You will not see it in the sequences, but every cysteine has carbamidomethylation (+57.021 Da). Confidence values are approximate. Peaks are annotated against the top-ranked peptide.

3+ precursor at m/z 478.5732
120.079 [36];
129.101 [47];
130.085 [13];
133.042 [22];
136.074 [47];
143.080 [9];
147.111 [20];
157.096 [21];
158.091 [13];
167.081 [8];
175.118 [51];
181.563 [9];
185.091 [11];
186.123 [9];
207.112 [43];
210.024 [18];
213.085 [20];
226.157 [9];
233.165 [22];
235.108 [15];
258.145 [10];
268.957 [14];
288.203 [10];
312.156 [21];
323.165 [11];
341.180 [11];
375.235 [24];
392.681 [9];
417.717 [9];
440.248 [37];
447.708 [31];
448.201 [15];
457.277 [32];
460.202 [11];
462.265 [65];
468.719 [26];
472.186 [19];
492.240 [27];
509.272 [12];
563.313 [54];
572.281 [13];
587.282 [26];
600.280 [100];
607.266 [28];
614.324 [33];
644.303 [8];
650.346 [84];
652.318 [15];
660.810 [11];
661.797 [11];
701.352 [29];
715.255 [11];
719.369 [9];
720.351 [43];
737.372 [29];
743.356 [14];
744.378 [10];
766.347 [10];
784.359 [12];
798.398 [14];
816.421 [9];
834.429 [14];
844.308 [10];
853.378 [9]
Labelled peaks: 175.118 y1, 288.203 y2, 375.235 y3, 462.265 y4, 563.313 y5, 650.346 y6, 737.372 y7, 834.429 y8, 417.717 y8 2+, 226.157 b2, 341.180 b3, 440.248 b4, 600.280 b5, 784.359 b7, 392.681 b7 2+, 158.091 y1-NH3, 719.369 y7-H2O, 720.351 y7-NH3, 816.421 y8-H2O, 644.303 y12-H2O 2+, 766.347 b7-H2O, 853.378 b8-H2O, 572.281 a5, 157.096 internal-PS-CO, 167.081 internal-PS-H2O, 185.091 internal-PS, 213.085 internal-PD, 312.156 internal-PDV, 460.202 internal-PSSTS, 472.186 internal-PDVC, 133.042 imm C(cam)
Candidates, best first:
1) KPDVCPSSTSSLR	confident
PTMs: only the fixed ones
Elemental formula: C58H100N18O22S
Calculated monoisotopic mass: 1432.6980 Da
Error: -0.2 ppm
Protein: Gamma-interferon-inducible lysosomal thiol reductase (IFI30, P13284)
Protein's organism: Homo sapiens
Neutral mass: 1432.698 Da

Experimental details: The sample analysed here came from Homo sapiens. Proteins were digested with trypsin. Measured on Orbitrap Eclipse (HCD).